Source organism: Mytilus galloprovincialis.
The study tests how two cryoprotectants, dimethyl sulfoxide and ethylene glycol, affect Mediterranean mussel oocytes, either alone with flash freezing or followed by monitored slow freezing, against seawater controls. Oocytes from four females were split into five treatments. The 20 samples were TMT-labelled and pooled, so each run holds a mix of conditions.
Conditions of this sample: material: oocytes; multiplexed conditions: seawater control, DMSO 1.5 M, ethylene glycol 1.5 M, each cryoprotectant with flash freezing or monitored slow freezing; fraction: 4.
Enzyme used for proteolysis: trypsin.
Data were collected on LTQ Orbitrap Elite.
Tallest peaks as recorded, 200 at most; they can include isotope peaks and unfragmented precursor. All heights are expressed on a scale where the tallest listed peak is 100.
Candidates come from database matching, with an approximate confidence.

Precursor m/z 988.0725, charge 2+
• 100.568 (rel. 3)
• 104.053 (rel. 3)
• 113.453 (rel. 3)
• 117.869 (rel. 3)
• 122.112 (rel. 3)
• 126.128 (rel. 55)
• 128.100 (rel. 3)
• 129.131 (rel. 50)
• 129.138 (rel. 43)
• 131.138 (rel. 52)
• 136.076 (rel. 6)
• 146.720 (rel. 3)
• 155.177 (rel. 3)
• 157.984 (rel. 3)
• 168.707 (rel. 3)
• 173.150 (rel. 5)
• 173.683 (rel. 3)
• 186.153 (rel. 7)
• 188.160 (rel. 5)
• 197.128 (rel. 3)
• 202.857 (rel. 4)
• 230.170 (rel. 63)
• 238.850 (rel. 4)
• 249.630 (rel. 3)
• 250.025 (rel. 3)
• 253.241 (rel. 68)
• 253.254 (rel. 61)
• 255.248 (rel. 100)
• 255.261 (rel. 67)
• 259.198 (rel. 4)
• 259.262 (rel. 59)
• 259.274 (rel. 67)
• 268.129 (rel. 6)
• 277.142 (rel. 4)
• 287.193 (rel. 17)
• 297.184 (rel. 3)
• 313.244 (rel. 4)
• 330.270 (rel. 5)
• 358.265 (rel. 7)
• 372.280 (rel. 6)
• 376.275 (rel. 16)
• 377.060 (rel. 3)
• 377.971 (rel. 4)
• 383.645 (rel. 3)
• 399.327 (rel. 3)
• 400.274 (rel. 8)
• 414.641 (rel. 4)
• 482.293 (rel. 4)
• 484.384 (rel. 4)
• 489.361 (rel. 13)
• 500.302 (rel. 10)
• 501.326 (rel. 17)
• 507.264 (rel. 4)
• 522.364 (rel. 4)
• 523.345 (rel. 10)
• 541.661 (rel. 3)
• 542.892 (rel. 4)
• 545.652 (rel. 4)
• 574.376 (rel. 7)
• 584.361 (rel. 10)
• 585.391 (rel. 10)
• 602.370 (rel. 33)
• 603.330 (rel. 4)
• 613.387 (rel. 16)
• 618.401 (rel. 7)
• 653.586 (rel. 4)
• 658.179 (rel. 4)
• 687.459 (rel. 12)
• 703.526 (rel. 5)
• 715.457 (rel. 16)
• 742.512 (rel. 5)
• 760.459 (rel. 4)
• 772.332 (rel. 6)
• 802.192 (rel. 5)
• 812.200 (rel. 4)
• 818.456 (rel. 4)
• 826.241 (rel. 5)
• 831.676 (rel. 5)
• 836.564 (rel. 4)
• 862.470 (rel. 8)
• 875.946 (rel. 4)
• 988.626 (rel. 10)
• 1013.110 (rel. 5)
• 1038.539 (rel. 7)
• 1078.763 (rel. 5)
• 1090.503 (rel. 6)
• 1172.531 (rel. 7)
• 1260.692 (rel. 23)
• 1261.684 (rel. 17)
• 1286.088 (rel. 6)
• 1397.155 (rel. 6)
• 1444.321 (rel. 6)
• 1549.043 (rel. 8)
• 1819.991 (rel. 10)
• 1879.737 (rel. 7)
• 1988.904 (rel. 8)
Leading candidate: [TMT6plex]-GLTTIPSTIEDELK[TMT6plex] (very strong, 99%)
Modified residues: a TMT 6/10/11-plex tag on the N-terminus and a TMT 6/10/11-plex tag on K14; Formula: C82[13C]8H153N17[15N]2O29; Precursor mass error: +0.7 ppm; Backbone bonds with an ion: 9 of 13; From protein: hydroxyacylglutathione hydrolase (MGAL_10B033463, A0A8B6E436); Position in protein: 245-258; Protein's organism: Mytilus galloprovincialis; Observed mass: 1974.130 Da; Residues whose order the peaks leave open: P6-I9, E10-D11
Matched peaks: 126.128 [reporter]; 129.131 [reporter]; 129.138 [reporter]; 131.138 [reporter]; 230.170 [intact tag]; 259.198 [a1]; 287.193 [b1]; 358.265 [y1-H2O]; 372.280 [a2]; 376.275 [y1]; 400.274 [b2]; 489.361 [y2]; 501.326 [b3]; 574.376 [a4]; 584.361 [b4-H2O]; 602.370 [b4]; 618.401 [y3]; 687.459 [a5]; 715.457 [b5]; 862.470 [y5]; 1260.692 [y9]